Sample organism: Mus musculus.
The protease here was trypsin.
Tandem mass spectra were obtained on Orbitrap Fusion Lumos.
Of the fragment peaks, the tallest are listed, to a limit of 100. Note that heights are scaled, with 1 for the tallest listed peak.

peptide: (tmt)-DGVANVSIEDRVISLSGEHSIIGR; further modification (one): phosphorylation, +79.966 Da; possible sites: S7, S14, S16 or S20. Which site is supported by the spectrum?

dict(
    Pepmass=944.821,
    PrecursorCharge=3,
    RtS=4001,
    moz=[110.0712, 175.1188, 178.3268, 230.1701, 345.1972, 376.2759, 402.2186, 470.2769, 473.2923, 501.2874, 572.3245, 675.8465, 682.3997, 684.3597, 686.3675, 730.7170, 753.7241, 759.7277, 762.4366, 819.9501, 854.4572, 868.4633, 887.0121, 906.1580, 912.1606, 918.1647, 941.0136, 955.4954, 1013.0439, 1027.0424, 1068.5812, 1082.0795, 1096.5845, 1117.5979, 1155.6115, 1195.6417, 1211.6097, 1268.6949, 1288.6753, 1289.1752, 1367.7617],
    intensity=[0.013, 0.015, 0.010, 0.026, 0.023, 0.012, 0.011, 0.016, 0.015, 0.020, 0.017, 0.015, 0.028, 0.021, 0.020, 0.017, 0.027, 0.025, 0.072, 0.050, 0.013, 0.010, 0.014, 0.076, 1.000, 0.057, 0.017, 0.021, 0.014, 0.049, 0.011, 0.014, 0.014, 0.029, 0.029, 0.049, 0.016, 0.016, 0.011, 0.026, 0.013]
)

S7 is the site: (tmt)-DGVANVS(ph)IEDRVISLSGEHSIIGR. Ion evidence (y14²⁺ at 762.4366, y15²⁺ at 819.9501 and y11 at 1155.6115) fits S7, not S14. Evidence: y14²⁺ at 762.4366, y15²⁺ at 819.9501 and y11 at 1155.6115. Fits S7. Does not fit S16. ion(s): y14²⁺ at 762.4366, y15²⁺ at 819.9501 and y11 at 1155.6115 | fits: S7 | does not fit: S20.

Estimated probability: 99%
Peaks accounted for: 110.07 imm H, 175.12 y1, 230.17 cleaved tag, 345.20 b1, 402.22 b2, 473.29 a3, 501.29 b3, 572.32 b4, 682.40 y6, 684.36 b11-H3PO4²⁺, 686.37 b5, 762.44 y14²⁺, 819.95 y15²⁺, 854.46 b7-H3PO4, 868.46 y8, 912.16 precursor-H3PO4³⁺, 941.01 y17²⁺, 955.50 y9, 1027.04 b18-H3PO4²⁺, 1068.58 y10, 1082.08 y20-H3PO4²⁺, 1096.58 b9-H3PO4, 1117.60 y21-H3PO4²⁺, 1155.61 y11, 1211.61 b10-H3PO4, 1268.69 y12, 1367.76 y13